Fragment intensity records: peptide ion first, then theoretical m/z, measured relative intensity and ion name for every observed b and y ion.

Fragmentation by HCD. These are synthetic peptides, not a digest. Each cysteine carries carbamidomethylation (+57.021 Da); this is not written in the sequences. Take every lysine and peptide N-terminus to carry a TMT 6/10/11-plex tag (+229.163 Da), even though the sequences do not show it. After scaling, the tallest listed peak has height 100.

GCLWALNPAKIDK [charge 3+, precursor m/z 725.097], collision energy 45
287.192, 26 = b1;
376.276, 95 = y1;
447.222, 99 = b2;
481.326, 5 = y4^2+;
491.303, 26 = y2;
516.845, 1 = y5^2+;
560.306, 100 = b3;
565.371, 19 = y6^2+;
604.387, 28 = y3;
622.392, 4 = y7^2+;
746.386, 89 = b4;
785.452, 3 = b10^2+;
817.423, 88 = b5;
930.507, 23 = b6;
961.645, 9 = y4;
1032.682, 4 = y5;
1044.550, 29 = b7;
1129.734, 15 = y6;
1212.640, 4 = b9;
1243.777, 3 = y7

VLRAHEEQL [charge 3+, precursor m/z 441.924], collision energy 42
132.102, 29 = y1;
299.716, 35 = b3^2+;
329.239, 21 = b1;
335.234, 12 = b4^2+;
403.764, 100 = b5^2+;
442.323, 11 = b2;
468.285, 44 = b6^2+;
532.806, 20 = b7^2+;
596.835, 3 = b8^2+;
598.424, 3 = b3;
669.461, 10 = b4;
806.520, 2 = b5

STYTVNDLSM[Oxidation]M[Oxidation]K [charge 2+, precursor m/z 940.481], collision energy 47
317.202, 94 = b1;
376.276, 47 = y1;
418.250, 100 = b2;
581.313, 91 = b3;
682.361, 94 = b4;
781.429, 27 = b5;
895.472, 17 = b6;
1010.499, 54 = b7;
1123.583, 3 = b8

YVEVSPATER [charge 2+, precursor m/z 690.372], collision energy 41
175.119, 93 = y1;
304.162, 10 = y2;
393.234, 73 = b1;
405.209, 7 = y3;
476.246, 3 = y4;
492.302, 37 = b2;
573.299, 25 = y5;
621.345, 100 = b3;
660.331, 17 = y6;
720.413, 42 = b4;
759.400, 33 = y7;
807.445, 48 = b5;
888.442, 18 = y8;
904.498, 2 = b6;
975.535, 6 = b7;
987.511, 24 = y9;
1076.583, 1 = b8

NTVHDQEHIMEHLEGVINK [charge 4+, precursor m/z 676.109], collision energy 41
341.198, 14 = b4^2+;
344.213, 30 = b1;
376.276, 71 = y1;
398.711, 34 = b5^2+;
445.261, 77 = b2;
462.740, 38 = b6^2+;
490.319, 71 = y2;
527.262, 71 = b7^2+;
544.329, 74 = b3;
595.791, 100 = b8^2+;
603.403, 31 = y3;
652.333, 21 = b9^2+;
681.388, 21 = b4;
702.471, 6 = y4;
717.854, 9 = b10^2+;
759.493, 11 = y5;
782.375, 10 = b11^2+;
796.415, 51 = b5;
888.535, 9 = y6;
924.474, 22 = b6;
1053.516, 54 = b7;
1190.575, 6 = b8